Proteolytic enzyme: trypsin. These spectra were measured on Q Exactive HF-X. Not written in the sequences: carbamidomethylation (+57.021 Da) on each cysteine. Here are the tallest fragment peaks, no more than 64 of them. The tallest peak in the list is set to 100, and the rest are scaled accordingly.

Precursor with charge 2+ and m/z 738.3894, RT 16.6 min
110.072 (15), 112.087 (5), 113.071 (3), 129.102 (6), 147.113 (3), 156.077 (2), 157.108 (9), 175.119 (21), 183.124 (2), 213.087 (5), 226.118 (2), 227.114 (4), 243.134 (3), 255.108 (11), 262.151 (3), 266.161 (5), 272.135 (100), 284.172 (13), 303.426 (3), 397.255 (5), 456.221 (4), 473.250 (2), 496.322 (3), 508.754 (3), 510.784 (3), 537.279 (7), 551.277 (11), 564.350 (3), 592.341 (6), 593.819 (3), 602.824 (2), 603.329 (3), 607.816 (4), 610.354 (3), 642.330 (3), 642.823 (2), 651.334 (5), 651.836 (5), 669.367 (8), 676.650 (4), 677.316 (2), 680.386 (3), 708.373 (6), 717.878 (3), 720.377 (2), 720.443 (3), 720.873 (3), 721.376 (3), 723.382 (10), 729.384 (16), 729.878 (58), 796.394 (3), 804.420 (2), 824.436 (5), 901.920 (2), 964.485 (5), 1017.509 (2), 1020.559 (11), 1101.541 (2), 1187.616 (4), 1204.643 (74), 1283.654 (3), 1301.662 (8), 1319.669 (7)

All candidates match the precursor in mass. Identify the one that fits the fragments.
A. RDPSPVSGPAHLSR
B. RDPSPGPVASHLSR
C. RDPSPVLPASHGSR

(A)

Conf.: confident
Fragment assignments: [(175.119, "y1"), (262.151, "y2"), (680.386, "y6"), (824.436, "y8"), (1020.559, "y10"), (510.784, "y10++"), (1204.643, "y12"), (602.824, "y12++"), (1319.669, "y13"), (272.135, "b2"), (456.221, "b4"), (796.394, "b8"), (964.485, "b10"), (1101.541, "b11"), (551.277, "b11++"), (607.816, "b12++"), (1301.662, "b13"), (651.334, "b13++"), (157.108, "y1-H2O"), (720.377, "y7-NH3"), (1187.616, "y12-NH3"), (593.819, "y12-H2O++"), (255.108, "b2-NH3"), (1283.654, "b13-H2O"), (642.330, "b13-H2O++"), (642.823, "b13-NH3++"), (729.384, "parent-H2O++"), (729.878, "parent-NH3++"), (213.087, "int(DP)"), (226.118, "int(GPA)"), (110.072, "H immonium"), (112.087, "R-NH3 immonium"), (603.329, "y12++ 13C"), (651.836, "b13++ 13C")]